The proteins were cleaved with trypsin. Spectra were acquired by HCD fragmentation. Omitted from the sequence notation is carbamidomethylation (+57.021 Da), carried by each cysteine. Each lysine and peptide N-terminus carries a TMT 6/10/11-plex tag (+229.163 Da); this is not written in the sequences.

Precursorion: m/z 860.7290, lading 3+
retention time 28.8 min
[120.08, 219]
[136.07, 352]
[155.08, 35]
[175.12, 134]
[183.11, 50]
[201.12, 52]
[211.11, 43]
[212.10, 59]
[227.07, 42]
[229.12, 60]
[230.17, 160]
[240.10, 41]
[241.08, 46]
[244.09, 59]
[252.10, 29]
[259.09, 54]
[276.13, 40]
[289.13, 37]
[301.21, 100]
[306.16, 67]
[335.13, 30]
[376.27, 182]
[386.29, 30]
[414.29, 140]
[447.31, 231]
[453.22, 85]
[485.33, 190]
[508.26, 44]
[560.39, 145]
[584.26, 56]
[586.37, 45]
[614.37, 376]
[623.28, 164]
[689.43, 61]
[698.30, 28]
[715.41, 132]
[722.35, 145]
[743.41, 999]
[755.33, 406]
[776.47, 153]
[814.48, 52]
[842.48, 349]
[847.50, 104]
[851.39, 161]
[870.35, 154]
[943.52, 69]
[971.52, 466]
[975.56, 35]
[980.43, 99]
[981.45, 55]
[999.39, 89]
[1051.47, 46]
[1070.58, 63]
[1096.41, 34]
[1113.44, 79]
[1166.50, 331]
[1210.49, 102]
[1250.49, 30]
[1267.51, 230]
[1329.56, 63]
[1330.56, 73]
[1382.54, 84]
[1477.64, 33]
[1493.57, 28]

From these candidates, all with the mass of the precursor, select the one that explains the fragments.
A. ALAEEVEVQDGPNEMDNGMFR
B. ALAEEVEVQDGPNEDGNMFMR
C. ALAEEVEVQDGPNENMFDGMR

B (ALAEEVEVQDGPNEDGNMFMR).

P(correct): 0.99
Labelled peaks: 175.12 is y1+, 306.16 is y2+, 453.22 is y3+, 584.26 is y4+, 698.30 is y5+, 755.33 is y6+, 870.35 is y7+, 999.39 is y8+, 1113.44 is y9+, 1210.49 is y10+, 1267.51 is y11+, 1382.54 is y12+, 301.21 is b1+, 414.29 is b2+, 485.33 is b3+, 614.37 is b4+, 743.41 is b5+, 842.48 is b6+, 971.52 is b7+, 1070.58 is b8+, 289.13 is y2-NH3+, 1096.41 is y9-NH3+, 1250.49 is y11-NH3+, 1493.57 is y13-NH3+, 386.29 is a2+, 586.37 is a4+, 715.41 is a5+, 814.48 is a6+, 943.52 is a7+, 155.08 is internal GP, 201.12 is internal EV-CO, 211.11 is internal EV-H2O, 212.10 is internal PN, 229.12 is internal EV, 241.08 is internal EE-H2O, 244.09 is internal QD, 259.09 is internal EE, 120.08 is Imm-F, 230.17 is cleaved tag